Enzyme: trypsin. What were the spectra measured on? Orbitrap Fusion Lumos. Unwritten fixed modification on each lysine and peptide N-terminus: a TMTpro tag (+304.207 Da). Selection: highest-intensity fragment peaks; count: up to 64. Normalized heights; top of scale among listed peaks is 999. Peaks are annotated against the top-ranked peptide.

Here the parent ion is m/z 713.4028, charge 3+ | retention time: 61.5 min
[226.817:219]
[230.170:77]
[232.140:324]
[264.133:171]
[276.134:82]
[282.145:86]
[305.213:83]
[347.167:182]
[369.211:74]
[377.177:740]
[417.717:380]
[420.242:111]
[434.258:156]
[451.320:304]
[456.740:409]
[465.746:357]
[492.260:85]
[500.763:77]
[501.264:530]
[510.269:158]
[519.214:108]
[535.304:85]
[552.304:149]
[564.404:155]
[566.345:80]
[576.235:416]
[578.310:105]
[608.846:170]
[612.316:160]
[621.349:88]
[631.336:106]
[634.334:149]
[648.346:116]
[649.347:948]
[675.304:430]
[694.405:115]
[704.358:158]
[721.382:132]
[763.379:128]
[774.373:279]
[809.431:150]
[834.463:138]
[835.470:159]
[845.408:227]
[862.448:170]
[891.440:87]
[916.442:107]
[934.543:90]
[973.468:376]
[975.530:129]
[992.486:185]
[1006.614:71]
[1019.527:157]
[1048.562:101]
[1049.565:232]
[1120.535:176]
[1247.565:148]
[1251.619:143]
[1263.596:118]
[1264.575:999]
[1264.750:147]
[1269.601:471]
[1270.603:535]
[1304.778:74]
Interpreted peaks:
305.213  tag ion
417.717  b4^2+
451.320  y1
552.304  b7^2+
566.345  y2
608.846  b8^2+
694.405  y3
809.431  y4
891.440  b5
1304.778  y9
Possible peptides:
* REEDGIVLIDQDK (high, 90%)
Molecular formula: C80[13C]14H158N20[15N]4O31
Precursor error: -0.5 ppm
Explained intensity: 11%
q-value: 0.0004
Probably mixed in: DVDEVLK/2 at m/z 713.42, with y2 564.404, b3 634.334, b4 763.379, b5 862.448, b6 975.530, y6 1006.614